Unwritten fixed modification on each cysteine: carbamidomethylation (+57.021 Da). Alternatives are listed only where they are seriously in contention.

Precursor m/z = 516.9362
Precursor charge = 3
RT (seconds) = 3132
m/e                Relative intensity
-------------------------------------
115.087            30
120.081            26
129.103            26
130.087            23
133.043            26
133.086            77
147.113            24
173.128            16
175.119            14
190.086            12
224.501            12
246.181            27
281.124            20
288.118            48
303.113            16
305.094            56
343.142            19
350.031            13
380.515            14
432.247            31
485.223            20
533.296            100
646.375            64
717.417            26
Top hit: AACSILSEALTGEVK
Probability: 0.99
PTMs: only the fixed ones
Formula: C65H113N17O24S
Matched intensity: 62%
Bonds covered: 7 of 14
Protein: Uncharacterized protein (SMACR_02761, A0A8S8ZGV8)
Protein positions: 164-178
Residues whose order the peaks leave open: A1-C3, S4-E8, G12-E13
Labelled peaks:
147.113,y1
246.181,y2
432.247,y4
533.296,y5
646.375,y6
717.417,y7
303.113,b3
129.103,y1-H2O
130.087,y1-NH3
485.223,b5-H2O
115.087,a2
288.118,internal-SEA
133.043,imm. C(cam)

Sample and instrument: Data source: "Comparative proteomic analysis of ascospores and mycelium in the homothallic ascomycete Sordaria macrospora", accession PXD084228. Biological source: Sordaria macrospora. Sample details: genotype: wild type; medium: SWG medium. Proteins were proteolysed with trypsin. Peptides were fragmented with HCD and the spectra were recorded on Q Exactive HF.